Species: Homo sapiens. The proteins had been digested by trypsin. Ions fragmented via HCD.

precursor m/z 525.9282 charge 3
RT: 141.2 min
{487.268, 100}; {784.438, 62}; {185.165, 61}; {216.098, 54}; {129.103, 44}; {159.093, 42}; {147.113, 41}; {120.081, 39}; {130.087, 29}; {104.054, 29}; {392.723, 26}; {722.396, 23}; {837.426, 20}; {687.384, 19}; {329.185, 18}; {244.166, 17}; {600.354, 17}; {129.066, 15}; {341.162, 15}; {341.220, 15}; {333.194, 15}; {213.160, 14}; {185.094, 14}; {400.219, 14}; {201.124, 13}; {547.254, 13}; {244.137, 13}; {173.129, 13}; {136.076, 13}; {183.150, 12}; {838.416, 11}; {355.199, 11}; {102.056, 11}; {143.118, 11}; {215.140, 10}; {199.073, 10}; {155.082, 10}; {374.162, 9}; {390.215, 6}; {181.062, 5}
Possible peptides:
- TNLAM(ox)MNPSLPGWK [0.80]
- TNLAMM(ox)NPSLPGWK [0.15]
The fragments leave the site open.
Organism: Homo sapiens; Measured neutral mass: 1574.763 Da
Peak assignments under the best match: y1 147.11, y2 333.19, y3 390.22, y4 487.27, y4^2 244.14, y5 600.35, y6 687.38, y7 784.44, y7^2 392.72, b2 216.10, b3 329.19, b4 400.22, b5 547.25, y1-18 129.10, y1-17 130.09, b2-17 199.07, int. PG 155.08, int. SL-28 173.13, int. PS 185.09, int. SL 201.12, int. PGW 341.16, int. SLPG 355.20, immonium M 104.05, immonium W 159.09